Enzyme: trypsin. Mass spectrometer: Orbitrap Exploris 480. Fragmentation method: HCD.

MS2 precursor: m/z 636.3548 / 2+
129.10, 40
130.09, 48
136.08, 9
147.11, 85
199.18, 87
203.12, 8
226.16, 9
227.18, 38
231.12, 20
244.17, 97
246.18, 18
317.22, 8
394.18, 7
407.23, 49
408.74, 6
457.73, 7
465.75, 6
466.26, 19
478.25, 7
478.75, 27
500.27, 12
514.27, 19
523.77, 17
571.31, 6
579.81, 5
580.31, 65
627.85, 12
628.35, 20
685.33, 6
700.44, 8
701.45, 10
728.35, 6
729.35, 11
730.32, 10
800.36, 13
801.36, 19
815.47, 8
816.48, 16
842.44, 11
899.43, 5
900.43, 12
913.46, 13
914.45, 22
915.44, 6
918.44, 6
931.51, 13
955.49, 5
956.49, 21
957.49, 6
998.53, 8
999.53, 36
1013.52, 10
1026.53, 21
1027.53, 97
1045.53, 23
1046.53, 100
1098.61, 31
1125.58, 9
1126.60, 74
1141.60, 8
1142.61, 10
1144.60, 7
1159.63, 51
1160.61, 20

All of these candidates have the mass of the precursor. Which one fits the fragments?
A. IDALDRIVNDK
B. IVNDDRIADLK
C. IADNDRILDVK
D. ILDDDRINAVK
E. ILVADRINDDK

Answer: D, ILDDDRINAVK. Matched fragment ions of the b and y series: 3 for A, 3 for B, 6 for C, 14 for D and 5 for E.

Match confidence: near certain, 99%
Peak labels: 129.10 y1-H2O | 130.09 y1-NH3 | 147.11 y1 | 199.18 a2 | 227.18 b2 | 246.18 y2 | 317.22 y3 | 465.75 y8²⁺ | 478.25 b8²⁺ | 514.27 y9-H2O²⁺ | 579.81 y10²⁺ | 627.85 p-NH3²⁺ | 700.44 y6 | 728.35 b6 | 815.47 y7 | 913.46 y8-NH3 | 955.49 b8 | 998.53 a9 | 1026.53 b9 | 1027.53 y9-H2O | 1045.53 y9 | 1125.58 b10 | 1141.60 y10-NH3 | 1142.61 y10-NH3+i